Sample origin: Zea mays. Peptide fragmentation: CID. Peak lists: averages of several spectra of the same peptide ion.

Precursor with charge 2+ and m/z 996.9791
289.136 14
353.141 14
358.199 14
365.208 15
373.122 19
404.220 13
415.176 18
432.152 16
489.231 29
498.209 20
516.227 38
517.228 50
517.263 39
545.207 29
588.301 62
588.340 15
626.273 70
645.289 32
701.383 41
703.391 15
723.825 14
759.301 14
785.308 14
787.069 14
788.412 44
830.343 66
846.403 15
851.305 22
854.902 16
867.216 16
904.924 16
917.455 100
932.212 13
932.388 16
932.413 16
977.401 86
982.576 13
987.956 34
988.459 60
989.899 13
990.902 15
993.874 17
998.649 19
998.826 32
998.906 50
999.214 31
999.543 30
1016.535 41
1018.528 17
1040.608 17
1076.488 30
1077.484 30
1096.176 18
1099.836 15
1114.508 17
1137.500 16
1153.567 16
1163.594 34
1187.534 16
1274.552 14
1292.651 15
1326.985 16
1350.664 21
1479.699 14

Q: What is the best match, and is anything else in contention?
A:
1. ADVETQGEFVESLANEVR - almost certain, 99%

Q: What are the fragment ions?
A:
517.263 y4
588.301 y5 +A
701.383 y6 +L
788.412 y7 +S
917.455 y8 +E
1016.535 y9 +V
1163.594 y10 +F
1292.651 y11 +E
415.176 b4
516.227 b5 +T
830.343 b8 +QGE
977.401 b9 +F
1076.488 b10 +V
498.209 b5-H2O
626.273 b6-H2O
1187.534 b11-H2O
1274.552 b12-H2O
987.956 prec-H2O²⁺
988.459 prec-NH3²⁺
1077.484 b10 13C

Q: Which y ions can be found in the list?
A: y4, y5, y6, y7, y8, y9, y10 and y11.

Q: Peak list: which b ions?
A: b4, b5, b8, b9 and b10.